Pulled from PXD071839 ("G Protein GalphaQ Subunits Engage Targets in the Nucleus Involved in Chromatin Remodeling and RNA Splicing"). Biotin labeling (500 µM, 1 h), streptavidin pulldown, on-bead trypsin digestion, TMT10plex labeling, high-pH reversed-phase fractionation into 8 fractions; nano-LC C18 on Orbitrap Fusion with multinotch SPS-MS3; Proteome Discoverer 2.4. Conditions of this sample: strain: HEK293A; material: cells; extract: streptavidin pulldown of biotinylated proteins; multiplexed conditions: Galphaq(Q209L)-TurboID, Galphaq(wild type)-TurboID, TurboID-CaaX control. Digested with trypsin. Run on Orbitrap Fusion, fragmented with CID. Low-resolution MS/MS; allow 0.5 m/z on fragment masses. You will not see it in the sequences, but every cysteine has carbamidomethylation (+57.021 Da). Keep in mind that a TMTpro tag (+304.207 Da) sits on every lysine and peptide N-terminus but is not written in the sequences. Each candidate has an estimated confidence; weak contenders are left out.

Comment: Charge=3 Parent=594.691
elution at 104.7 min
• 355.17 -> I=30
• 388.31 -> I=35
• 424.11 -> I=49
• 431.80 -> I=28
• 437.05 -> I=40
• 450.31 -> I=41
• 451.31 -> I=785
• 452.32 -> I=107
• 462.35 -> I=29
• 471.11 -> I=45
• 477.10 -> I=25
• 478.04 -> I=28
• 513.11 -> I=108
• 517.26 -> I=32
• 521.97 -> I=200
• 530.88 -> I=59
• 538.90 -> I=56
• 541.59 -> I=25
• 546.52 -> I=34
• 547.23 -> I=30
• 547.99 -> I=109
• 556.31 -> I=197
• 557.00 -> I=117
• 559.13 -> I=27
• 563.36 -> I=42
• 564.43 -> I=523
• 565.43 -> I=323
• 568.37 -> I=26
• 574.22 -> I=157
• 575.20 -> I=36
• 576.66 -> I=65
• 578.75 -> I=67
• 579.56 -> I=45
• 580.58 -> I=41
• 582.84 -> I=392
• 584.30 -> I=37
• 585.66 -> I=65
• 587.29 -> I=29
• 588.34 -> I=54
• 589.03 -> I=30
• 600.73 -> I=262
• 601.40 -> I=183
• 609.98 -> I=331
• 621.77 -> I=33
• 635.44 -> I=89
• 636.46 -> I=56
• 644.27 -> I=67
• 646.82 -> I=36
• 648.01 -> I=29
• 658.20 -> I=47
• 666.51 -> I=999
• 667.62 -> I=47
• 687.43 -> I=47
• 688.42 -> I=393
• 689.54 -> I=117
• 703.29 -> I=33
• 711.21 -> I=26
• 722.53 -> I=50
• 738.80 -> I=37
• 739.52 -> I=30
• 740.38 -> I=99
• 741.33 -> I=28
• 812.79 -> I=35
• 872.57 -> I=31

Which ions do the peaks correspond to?
451.31  y1 +K
564.43  y2 +L
635.44  y3 +A
722.53  y4 +S
547.99  y8^2+
688.42  b4
872.57  b6 +PS
574.22  b9^2+ +STS
609.98  b10^2+ +A
666.51  b11^2+ +L
521.97  b8-H2O^2+
600.73  b10-H2O^2+
452.32  y1 iso1
689.54  b4 iso1

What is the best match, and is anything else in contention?
1. VGNIPSSTSALK (high, 99%)

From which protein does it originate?
Breast cancer type 1 susceptibility protein (BRCA1, P38398), residues 1590 to 1601.